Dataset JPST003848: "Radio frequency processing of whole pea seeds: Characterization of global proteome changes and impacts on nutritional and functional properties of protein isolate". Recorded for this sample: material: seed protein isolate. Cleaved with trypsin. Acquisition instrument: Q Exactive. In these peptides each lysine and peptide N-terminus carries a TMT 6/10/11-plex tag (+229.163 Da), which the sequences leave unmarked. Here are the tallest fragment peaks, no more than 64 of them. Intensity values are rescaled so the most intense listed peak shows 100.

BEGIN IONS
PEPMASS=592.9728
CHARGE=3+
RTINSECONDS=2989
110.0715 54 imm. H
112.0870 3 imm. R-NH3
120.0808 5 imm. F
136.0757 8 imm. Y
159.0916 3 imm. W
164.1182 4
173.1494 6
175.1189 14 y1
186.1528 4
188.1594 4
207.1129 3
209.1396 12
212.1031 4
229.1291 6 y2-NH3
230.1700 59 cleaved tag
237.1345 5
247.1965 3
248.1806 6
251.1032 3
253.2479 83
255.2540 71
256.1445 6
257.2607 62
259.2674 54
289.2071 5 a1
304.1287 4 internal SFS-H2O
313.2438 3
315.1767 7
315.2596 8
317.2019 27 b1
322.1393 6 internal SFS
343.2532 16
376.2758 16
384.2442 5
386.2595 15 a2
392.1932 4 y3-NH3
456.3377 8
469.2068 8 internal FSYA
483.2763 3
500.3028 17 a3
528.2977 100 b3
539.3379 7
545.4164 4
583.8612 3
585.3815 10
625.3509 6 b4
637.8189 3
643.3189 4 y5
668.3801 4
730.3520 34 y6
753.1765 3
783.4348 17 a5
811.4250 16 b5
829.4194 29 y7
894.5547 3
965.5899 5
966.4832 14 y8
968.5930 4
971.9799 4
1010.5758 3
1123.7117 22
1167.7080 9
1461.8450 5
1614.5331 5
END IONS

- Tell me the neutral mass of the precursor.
  Computed: 1775.897 Da. Method: (m/z − 1.00728) × 3.

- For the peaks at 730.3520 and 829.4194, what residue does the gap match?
  Measured gap 99.0674 versus residue mass 99.0684: a match to valine (V).

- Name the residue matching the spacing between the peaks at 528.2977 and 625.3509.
  gap=97.0532; residue=proline (P); residue mass=97.0528

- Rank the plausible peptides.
  SPNPWHVSFSYAR
Reliability: 99%

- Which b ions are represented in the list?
  b1, b3, b4 and b5.

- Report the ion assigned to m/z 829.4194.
  The peak at m/z 829.4194 belongs to y7, i.e. the last 7 residues (VSFSYAR), charge 1+.

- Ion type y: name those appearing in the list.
  y1, y5, y6, y7 and y8.

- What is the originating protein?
  Fructose-bisphosphate aldolase 1, chloroplastic (Q01516, Pisum sativum), residues 285 to 297 (other genes whose proteins hold it: 4).